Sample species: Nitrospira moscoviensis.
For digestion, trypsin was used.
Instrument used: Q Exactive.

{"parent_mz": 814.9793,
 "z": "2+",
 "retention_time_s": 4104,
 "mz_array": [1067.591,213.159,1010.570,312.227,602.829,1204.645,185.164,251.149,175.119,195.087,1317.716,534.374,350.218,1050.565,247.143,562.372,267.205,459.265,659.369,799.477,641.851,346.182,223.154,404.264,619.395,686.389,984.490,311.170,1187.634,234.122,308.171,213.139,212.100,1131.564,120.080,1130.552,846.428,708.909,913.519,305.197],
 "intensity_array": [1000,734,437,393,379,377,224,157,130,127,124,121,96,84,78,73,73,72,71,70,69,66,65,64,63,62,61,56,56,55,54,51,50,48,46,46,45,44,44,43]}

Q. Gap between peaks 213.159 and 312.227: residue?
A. The gap equals 99.068 and corresponds to valine (V), which has a residue mass of 99.068.

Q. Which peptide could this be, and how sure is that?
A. {"VLVLHGPNLNLLGNR": "secure"}

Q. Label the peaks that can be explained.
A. {"175.119": "y1", "185.164": "a2", "195.087": "internal-HG", "212.100": "internal-PN", "213.159": "b2", "223.154": "internal-LH-CO", "251.149": "internal-LH", "308.171": "internal-LHG", "312.227": "b3", "346.182": "y3", "350.218": "internal-VLH", "459.265": "y4", "534.374": "a5", "562.372": "b5", "602.829": "y11++", "619.395": "b6", "659.369": "y12++", "686.389": "y6", "708.909": "y13++", "799.477": "y7", "913.519": "y8", "1010.570": "y9", "1050.565": "y10-NH3", "1067.591": "y10", "1187.634": "y11-NH3", "1204.645": "y11"}